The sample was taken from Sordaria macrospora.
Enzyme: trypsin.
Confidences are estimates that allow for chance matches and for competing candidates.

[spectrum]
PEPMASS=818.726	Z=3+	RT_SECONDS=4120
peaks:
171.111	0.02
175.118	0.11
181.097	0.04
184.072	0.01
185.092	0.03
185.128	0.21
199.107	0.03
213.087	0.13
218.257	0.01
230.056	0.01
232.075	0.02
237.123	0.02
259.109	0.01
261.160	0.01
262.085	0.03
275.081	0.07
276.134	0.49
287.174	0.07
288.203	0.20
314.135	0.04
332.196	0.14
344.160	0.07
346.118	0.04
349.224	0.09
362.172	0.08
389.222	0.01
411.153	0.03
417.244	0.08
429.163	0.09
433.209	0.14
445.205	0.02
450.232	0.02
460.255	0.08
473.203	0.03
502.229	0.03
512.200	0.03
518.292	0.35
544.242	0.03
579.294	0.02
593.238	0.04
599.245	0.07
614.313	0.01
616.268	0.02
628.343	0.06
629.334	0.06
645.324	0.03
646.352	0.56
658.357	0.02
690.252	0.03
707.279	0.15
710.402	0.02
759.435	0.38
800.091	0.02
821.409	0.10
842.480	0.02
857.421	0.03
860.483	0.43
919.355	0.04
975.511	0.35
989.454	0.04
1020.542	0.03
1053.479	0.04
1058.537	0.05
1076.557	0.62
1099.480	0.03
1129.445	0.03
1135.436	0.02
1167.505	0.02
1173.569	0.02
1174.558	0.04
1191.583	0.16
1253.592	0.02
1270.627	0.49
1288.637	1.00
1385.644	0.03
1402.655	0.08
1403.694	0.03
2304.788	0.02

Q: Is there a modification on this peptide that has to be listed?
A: Yes: carbamidomethylation on C9.

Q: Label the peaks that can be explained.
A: y1 = 175.118 | y2 = 288.203 | y3 = 417.244 | y4 = 518.292 | y5 = 646.352 | y6 = 759.435 | y7 = 860.483 | y8 = 975.511 | y9 = 1076.557 | y10 = 1191.583 | y11 = 1288.637 | b2 = 185.128 | b3 = 332.196 | b4 = 460.255 | b6 = 658.357 | y5-H2O = 628.343 | y7-H2O = 842.480 | y9-H2O = 1058.537 | y10-H2O = 1173.569 | y10-NH3 = 1174.558 | y11-H2O = 1270.627 | y12-NH3 = 1385.644 | y17-NH3++ = 989.454 | y18-NH3++ = 1053.479 | int(PT-CO) = 171.111 | int(PT-H2O) = 181.097 | int(PD-CO) = 185.092 | int(PT) = 199.107 | int(PD) = 213.087 | int(AC[+57.0215]) = 232.075 | int(LF) = 261.160 | int(C[+57.0215]N) = 275.081 | int(FQ) = 276.134 | int(PDT) = 314.135 | int(PTY-H2O) = 344.160 | int(AC[+57.0215]N) = 346.118 | int(PTY) = 362.172 | int(PDTD) = 429.163 | int(PTYA) = 433.209 | int(PTYAC[+57.0215]) = 593.238 | int(PTYAC[+57.0215]N) = 707.279

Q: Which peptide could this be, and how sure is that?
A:
#1 ALFQPTYAC[+57.0215]NPDTDTLQTELR - 99%

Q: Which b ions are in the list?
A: b2, b3, b4 and b6.

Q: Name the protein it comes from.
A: DUF7909 domain-containing protein (SMACR_04685, A0A8S8ZVD0), residues 115 to 135.

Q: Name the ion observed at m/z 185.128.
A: m/z: 185.128 | Ion: b2 | Description: the first 2 residues (AL), charge 1+